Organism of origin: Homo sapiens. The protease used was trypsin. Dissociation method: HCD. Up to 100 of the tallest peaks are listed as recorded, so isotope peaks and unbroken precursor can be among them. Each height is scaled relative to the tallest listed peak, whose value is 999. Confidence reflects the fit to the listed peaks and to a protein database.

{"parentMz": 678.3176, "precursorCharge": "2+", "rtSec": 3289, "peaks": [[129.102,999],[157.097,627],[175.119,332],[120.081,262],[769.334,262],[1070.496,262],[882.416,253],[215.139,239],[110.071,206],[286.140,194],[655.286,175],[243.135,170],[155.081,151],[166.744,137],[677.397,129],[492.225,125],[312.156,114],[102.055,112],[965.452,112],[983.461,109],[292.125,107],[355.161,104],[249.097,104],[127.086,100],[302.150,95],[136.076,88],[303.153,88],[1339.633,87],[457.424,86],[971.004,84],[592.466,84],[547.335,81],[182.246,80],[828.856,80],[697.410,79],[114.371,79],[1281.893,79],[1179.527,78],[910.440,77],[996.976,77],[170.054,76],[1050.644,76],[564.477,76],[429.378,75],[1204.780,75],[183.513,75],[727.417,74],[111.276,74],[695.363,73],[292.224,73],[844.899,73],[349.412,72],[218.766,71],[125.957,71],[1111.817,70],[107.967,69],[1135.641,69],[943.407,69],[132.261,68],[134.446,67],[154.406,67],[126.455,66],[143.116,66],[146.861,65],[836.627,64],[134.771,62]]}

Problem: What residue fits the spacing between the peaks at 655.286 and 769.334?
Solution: Gap of 114.048 observed, consistent with residue mass 114.043 for asparagine (N).

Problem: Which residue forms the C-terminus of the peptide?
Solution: Arginine [R].

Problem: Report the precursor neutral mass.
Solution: 1354.621 Da, where the mass equals 2 times (m/z − 1.00728).

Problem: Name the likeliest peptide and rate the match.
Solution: (+43.01)-LESTLNYGMER
Probability correct: 99%
Other contenders: none

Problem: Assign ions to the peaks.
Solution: immonium E at 102.055, a1 at 129.102, immonium Y at 136.076, b1 at 157.097, y1 at 175.119, int(TL) at 215.139, b2 at 286.140, b3-H2O at 355.161, y4 at 492.225, y5 at 655.286, y6 at 769.334, y7 at 882.416, y8-H2O at 965.452, y8 at 983.461, y9 at 1070.496

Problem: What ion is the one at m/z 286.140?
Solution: Identity of m/z 286.140: b2 - the first 2 residues (LE), charge 1+.

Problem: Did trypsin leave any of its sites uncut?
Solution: No, none.